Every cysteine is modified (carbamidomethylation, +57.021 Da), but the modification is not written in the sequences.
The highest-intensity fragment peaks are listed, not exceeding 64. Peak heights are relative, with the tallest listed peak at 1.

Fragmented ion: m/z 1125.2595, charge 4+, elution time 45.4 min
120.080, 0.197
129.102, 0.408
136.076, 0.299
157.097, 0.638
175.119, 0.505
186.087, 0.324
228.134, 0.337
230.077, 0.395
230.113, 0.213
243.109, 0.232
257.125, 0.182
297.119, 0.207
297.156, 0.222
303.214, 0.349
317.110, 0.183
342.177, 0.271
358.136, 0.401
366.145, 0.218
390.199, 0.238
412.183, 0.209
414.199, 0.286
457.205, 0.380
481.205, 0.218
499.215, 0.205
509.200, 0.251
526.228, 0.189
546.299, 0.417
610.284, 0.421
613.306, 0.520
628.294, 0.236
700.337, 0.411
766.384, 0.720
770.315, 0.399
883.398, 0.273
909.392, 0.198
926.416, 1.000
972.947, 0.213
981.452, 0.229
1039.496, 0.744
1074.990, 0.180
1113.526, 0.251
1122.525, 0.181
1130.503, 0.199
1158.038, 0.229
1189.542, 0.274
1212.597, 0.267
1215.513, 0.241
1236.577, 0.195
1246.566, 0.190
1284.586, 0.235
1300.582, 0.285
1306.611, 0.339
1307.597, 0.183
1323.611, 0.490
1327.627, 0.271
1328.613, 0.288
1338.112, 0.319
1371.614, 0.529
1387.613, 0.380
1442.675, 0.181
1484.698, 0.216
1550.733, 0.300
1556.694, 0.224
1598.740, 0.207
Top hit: VGANDSPTSQVDNDNKYW(ox)ITQGQAM(ox)FNLSNMLCGYNEKR
How sure: 65%
Runners-up: VGANDSPTSQVDNDNKYWITQGQAM(ox)FNLSNM(ox)LCGYNEKR (prob. 10%); VGANDSP(ox)TSQVDNDNKYWITQGQAM(ox)FNLSNMLCGYNEKR (prob. 10%)
Same sequence; the site is what is uncertain.
Peak annotations, assuming the first: 120.080 (immonium F) | 129.102 (a2) | 136.076 (immonium Y) | 157.097 (b2) | 175.119 (y1) | 186.087 (internal AN) | 228.134 (b3) | 230.077 (internal ND) | 230.113 (internal TQ) | 243.109 (internal GAN) | 257.125 (internal GQA) | 303.214 (y2) | 317.110 (internal NDS) | 342.177 (b4) | 358.136 (internal GAND) | 366.145 (internal YW(ox)) | 414.199 (internal PTSQ) | 457.205 (b5) | 526.228 (b6-H2O) | 546.299 (y4) | 628.294 (internal PTSQVD) | 766.384 (y6) | 909.392 (y7-NH3) | 926.416 (y7) | 1039.496 (y8) | 1074.990 (y18^2) | 1130.503 (y19-NH3^2) | 1189.542 (y20^2) | 1284.586 (y10) | 1338.112 (y22-H2O^2) | 1371.614 (y11) | 1484.698 (y12) | 1598.740 (y13)

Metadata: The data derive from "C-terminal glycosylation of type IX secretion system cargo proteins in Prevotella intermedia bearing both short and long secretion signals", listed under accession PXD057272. The sample was prepared from Prevotella intermedia ATCC 25611 = DSM 20706. Sample details: strain: ATCC 25611; medium: brain-heart infusion and tryptic soy broth with hemin, vitamin K and cysteine; time: 24 h growth. The proteins underwent trypsin digestion. Run on Orbitrap Fusion Lumos.